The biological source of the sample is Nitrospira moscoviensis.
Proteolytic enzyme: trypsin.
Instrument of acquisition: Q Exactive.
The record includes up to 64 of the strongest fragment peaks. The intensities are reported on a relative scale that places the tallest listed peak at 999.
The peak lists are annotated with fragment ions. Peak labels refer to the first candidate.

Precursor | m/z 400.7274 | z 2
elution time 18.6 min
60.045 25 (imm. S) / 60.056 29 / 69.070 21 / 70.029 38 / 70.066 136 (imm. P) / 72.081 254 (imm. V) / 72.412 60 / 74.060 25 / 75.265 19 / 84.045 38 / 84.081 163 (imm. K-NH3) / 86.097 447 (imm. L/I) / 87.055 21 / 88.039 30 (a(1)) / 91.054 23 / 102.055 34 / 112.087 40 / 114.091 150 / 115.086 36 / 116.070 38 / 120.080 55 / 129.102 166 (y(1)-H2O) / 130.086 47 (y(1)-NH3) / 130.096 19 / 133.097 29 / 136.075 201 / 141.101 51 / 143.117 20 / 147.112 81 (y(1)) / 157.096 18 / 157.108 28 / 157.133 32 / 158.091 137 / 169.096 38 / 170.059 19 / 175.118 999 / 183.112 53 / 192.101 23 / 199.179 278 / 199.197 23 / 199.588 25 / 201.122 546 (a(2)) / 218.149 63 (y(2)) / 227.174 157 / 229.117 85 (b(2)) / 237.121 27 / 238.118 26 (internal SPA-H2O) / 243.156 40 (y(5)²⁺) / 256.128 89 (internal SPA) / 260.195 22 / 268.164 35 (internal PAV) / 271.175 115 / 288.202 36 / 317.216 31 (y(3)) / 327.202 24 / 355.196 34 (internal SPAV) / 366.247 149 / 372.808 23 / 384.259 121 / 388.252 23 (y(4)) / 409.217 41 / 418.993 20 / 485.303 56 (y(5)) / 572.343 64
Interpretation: DLSPAVAK
Probability: 99%
Modified residues: none | Formula: C35H61N9O12 | Monoisotopic mass: 799.4440 Da | Mass error: -4.6 ppm | Bond coverage: 6 of 7 | Source protein: Putative octaheme cytochrome c (NITMOv2_1281, A0A0K2GA08) | Protein positions: 429-436 | Protein's organism: Nitrospira moscoviensis | Neutral mass: 799.440 Da | Order not fixed by the main ion series: D1-L2